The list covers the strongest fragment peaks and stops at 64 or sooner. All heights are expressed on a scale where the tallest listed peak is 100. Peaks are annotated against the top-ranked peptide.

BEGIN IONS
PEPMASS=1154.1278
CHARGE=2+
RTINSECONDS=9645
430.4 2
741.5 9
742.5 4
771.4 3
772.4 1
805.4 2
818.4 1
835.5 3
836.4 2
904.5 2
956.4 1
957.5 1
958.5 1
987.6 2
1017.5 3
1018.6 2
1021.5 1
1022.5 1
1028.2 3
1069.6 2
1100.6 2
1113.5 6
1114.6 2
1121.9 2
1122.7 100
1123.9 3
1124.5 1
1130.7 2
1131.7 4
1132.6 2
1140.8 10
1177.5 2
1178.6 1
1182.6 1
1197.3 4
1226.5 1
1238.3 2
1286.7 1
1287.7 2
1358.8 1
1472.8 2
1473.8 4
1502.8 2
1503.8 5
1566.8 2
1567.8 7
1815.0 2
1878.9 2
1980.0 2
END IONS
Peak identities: 835.5 (y7), 1566.8 (y14), 430.4 (b2 +(tmt)-VT), 741.5 (b5 +PVD), 904.5 (b6 +Y), 1017.5 (b7 +L), 1130.7 (b8 +L), 1472.8 (b12), 1567.8 (b13-H2O), 742.5 (b5 13C), 836.4 (y7 13C), 1018.6 (b7 13C)
Top candidate: (tmt)-VTPVDYLLGVADLTGELM(ox)R (confidence 0.90)
Modifications: a TMT 6/10/11-plex tag on the N-terminus and oxidation on M18
Elemental formula: C100[13C]4H172N23[15N]O32S
Mass error: +0.7 ppm
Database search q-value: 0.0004
Organism: Homo sapiens

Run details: The material is from Homo sapiens. Sample details: fraction: 5. The protein sample was treated with trypsin for digestion. Acquisition details: instrument Orbitrap Fusion Lumos, fragmentation CID. Fragments were measured at unit resolution, so match them within 0.5 m/z.